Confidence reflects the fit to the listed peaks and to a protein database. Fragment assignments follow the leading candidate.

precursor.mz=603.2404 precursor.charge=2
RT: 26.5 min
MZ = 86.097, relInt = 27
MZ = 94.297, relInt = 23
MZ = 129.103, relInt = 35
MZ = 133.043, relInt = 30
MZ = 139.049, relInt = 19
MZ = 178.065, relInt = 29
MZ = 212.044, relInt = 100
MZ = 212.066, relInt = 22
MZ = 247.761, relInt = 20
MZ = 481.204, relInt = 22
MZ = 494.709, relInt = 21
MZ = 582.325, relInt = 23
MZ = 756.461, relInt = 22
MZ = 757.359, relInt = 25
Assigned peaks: 481.204 y4; 757.359 y6 +YI; 129.103 y1-H2O; 133.043 a1; 86.097 imm L/I
Putative peptide: C(cam)C(cam)QYIC(cam)SSK
Probability correct: 90%
Chemical formula: C47H76N14O17S3; Theoretical neutral mass: 1204.4675 Da; Mass error: -1.0 ppm; Intensity explained: 33%; Bond coverage: 2 of 8

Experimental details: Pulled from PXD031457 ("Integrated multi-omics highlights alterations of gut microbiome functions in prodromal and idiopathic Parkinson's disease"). Multi-omics study (metagenomics, metatranscriptomics, metabolomics and metaproteomics) of fecal microbiomes from people with Parkinson's disease, people with idiopathic REM sleep behaviour disorder (a prodrome of Parkinson's disease) and healthy controls. These runs are label-free metaproteomics of stool samples, aimed at functional differences of the gut microbiome between the groups. The sample: organism: human gut metagenome; material: feces. Protease: trypsin. The spectra were recorded on Q Exactive HF.